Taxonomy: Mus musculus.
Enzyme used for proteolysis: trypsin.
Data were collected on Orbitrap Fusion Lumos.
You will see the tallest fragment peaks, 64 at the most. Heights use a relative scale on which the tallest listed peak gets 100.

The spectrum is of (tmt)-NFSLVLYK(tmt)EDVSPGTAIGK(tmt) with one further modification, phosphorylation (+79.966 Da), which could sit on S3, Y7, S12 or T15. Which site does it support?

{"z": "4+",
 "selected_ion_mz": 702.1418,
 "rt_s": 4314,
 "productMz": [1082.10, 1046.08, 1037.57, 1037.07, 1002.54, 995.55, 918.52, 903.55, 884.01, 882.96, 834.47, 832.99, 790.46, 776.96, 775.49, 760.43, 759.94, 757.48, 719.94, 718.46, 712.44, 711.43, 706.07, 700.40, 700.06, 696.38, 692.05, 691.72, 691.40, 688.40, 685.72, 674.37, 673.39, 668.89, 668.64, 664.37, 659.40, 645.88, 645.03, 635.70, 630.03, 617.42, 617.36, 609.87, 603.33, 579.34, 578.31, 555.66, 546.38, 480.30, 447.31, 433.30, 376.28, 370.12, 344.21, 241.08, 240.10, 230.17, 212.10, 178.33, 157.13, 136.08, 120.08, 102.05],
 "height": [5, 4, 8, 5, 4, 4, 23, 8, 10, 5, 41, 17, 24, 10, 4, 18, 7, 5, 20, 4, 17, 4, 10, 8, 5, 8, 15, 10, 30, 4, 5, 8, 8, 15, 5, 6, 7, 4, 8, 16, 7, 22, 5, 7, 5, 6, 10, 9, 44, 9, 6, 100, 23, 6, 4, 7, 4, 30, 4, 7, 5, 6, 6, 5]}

Compatible with y5 at 718.46 and y6 at 775.49: S12. Not compatible: T15. The ions b8^2+ at 712.44, b9^2+ at 776.96 and b10^2+ at 834.47 fit S12 and not Y7. b4 at 691.40, b5 at 790.46 and b10^2+ at 834.47 will fit S12 but will not fit S3. Result: site S12, (tmt)-NFSLVLYK(tmt)EDVS(ph)PGTAIGK(tmt).

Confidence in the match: 0.99
Peak annotations:
| m/z | ion |
|---|---|
| 433.30 | y2 |
| 546.38 | y3 |
| 834.47 | b10^2+ |
| 691.40 | b4 |
| 230.17 | intact tag |
| 790.46 | b5 |
| 918.52 | b12-H3PO4^2+ |
| 376.28 | y1 |
| 617.42 | y4 |
| 712.44 | b8^2+ |
| 776.96 | b9^2+ |
| 578.31 | b3 |
| 884.01 | b11^2+ |
| 674.37 | b4-NH3 |
| 673.39 | b4-H2O |
| 903.55 | b6 |
| 120.08 | imm F |
| 136.08 | imm Y |
| 757.48 | y6-H2O |
| 102.05 | imm E |
| 718.46 | y5 |
| 775.49 | y6 |
| 1046.08 | b15-H3PO4^2+ |
| 344.21 | b1 |
| 995.55 | b14-H3PO4^2+ |